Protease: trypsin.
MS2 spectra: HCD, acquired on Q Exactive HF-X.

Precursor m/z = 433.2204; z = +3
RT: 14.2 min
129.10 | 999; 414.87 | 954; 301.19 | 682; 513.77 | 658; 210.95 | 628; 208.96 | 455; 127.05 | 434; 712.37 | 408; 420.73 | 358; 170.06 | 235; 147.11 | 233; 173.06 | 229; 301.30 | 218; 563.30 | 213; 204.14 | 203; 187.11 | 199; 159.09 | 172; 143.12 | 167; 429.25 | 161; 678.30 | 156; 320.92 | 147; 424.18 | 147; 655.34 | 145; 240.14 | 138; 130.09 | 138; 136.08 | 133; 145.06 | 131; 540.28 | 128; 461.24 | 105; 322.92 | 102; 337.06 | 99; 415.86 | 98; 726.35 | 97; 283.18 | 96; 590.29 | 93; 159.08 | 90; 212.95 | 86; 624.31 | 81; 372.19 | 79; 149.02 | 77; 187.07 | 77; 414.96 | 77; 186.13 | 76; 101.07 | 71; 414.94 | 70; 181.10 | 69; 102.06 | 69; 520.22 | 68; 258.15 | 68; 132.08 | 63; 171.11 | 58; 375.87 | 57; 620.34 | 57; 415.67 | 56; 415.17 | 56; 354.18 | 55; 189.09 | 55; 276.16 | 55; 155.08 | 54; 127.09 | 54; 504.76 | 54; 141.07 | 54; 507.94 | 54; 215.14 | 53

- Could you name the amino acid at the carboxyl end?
  Lysine, i.e. K.

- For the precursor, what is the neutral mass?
  The m/z less the proton mass (1.00728), all multiplied by 3, is 1296.639 Da.

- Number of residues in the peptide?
  14 amino acid residues.

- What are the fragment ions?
  m/z 102.06: immonium E
m/z 129.10: y1-H2O
m/z 130.09: y1-NH3
m/z 145.06: a2
m/z 147.11: y1
m/z 173.06: b2
m/z 186.13: y2-H2O
m/z 187.11: y2-NH3
m/z 204.14: y2
m/z 283.18: y3-H2O
m/z 301.19: y3
m/z 372.19: GEKG internal
m/z 375.87: y12 3+
m/z 420.73: y9 2+
m/z 429.25: y5
m/z 513.77: y11 2+
m/z 540.28: y6-H2O
m/z 563.30: y12 2+
m/z 655.34: y7
m/z 712.37: y8

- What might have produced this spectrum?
  GDVGEKGPEGAPGK, 0.99